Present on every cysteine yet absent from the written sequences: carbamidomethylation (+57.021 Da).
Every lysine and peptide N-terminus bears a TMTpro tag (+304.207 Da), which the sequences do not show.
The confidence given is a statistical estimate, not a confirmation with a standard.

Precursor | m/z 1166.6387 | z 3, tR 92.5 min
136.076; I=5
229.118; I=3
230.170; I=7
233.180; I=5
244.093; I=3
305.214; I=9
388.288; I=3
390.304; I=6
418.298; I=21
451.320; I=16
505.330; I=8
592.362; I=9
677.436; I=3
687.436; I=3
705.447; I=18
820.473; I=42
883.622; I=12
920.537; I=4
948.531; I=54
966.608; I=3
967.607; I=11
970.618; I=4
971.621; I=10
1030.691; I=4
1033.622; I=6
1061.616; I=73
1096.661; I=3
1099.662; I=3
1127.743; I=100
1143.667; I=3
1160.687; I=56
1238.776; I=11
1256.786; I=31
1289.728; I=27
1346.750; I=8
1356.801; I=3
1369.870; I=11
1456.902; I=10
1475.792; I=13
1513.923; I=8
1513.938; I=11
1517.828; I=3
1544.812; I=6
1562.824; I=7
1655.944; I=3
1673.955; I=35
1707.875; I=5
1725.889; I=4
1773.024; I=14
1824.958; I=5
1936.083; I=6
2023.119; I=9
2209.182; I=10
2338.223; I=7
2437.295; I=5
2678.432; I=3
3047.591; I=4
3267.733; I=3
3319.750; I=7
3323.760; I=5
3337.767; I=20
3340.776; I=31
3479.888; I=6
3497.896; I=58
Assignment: ISSLDQLVEGESYVCGSIEPFKK - confident, 99%
Formula: C138[13C]21H256N30[15N]6O48S; Backbone bonds with an ion: 22 of 22; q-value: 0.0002; Neutral mass: 3496.894 Da; Residues whose order the peaks leave open: none
Annotation: {"Imm-Y": 136.076, "int(LD)": 229.118, "int(DQ)": 244.093, "intact tag": 305.214, "a1+": 390.304, "b1+": 418.298, "y1+": 451.320, "b2+": 505.330, "b3+": 592.362, "int(PFK)": 677.436, "b4-H2O+": 687.436, "b4+": 705.447, "b5+": 820.473, "y2+": 883.622, "a6+": 920.537, "b6+": 948.531, "y3+": 1030.691, "a7+": 1033.622, "b7+": 1061.616, "y4+": 1127.743, "b8-NH3+": 1143.667, "b8+": 1160.687, "y5-H2O+": 1238.776, "y5+": 1256.786, "b9+": 1289.728, "b10+": 1346.750, "y6+": 1369.870, "y7+": 1456.902, "b11+": 1475.792, "y8+": 1513.923, "b12-H2O+": 1544.812, "b12+": 1562.824, "y9-H2O+": 1655.944, "y9+": 1673.955, "b13-H2O+": 1707.875, "b13+": 1725.889, "y10+": 1773.024, "b14+": 1824.958, "y11+": 1936.083, "y12+": 2023.119, "y14+": 2209.182, "y15+": 2338.223, "y16+": 2437.295, "y18+": 2678.432, "b22+": 3047.591, "precursor+": 3497.896}

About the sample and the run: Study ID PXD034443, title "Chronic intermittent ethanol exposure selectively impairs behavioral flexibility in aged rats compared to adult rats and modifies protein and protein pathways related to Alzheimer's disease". Taxon: Rattus norvegicus. The peptides result from digestion with trypsin. The spectra were recorded on Q Exactive HF.